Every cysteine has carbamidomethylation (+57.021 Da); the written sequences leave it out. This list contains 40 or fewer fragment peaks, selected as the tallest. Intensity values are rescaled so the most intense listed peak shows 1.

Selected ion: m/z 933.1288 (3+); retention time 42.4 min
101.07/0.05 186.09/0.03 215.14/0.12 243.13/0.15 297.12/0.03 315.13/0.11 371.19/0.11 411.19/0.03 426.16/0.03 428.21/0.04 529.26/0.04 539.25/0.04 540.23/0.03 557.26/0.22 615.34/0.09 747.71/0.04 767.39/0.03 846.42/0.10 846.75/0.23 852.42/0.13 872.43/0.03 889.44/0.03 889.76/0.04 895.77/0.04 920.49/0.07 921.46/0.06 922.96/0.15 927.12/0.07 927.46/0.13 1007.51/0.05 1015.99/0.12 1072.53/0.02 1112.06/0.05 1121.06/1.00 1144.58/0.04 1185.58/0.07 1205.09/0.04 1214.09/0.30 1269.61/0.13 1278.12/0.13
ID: LEQGEPLWTLEDEIHSPAHPEIEK (0.99)
Molecular formula: C125H189N31O42 | Calculated monoisotopic mass: 2796.3606 Da | Precursor error: +1.4 ppm | Matched intensity: 86% | Observed mass: 2796.365 Da | Order not fixed by the main ion series: L1-E2, L10-I14, P17-H19, P20-K24
Peak labels:
101.07/0.05[Q immonium] 186.09/0.03[int(QG)] 215.14/0.12[a2] 243.13/0.15[b2] 297.12/0.03[int(EQG-H2O)] 315.13/0.11[int(EQG)] 371.19/0.11[b3] 411.19/0.03[b4-NH3] 426.16/0.03[unknown] 428.21/0.04[b4] 529.26/0.04[a5] 539.25/0.04[b5-H2O] 540.23/0.03[b5-NH3] 557.26/0.22[b5] 615.34/0.09[y5] 747.71/0.04[unknown] 767.39/0.03[b7] 846.42/0.10[unknown] 846.75/0.23[unknown] 852.42/0.13[y22^3] 872.43/0.03[y15^2] 889.44/0.03[unknown] 889.76/0.04[unknown] 895.77/0.04[unknown] 920.49/0.07[y8] 921.46/0.06[unknown] 922.96/0.15[y16^2] 927.12/0.07[p-H2O^3] 927.46/0.13[p-NH3^3] 1007.51/0.05[y9] 1015.99/0.12[y17^2] 1072.53/0.02[y18^2] 1112.06/0.05[y19-H2O^2] 1121.06/1.00[y19^2] 1144.58/0.04[y10] 1185.58/0.07[y20^2] 1205.09/0.04[unknown] 1214.09/0.30[y21^2] 1269.61/0.13[y22-NH3^2] 1278.12/0.13[y22^2]

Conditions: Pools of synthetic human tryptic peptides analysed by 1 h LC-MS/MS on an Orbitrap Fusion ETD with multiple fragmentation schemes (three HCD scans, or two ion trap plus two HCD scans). Sample details: run type: standard. Note that fragmentation was by HCD. No biological sample was used; the peptides were synthesised.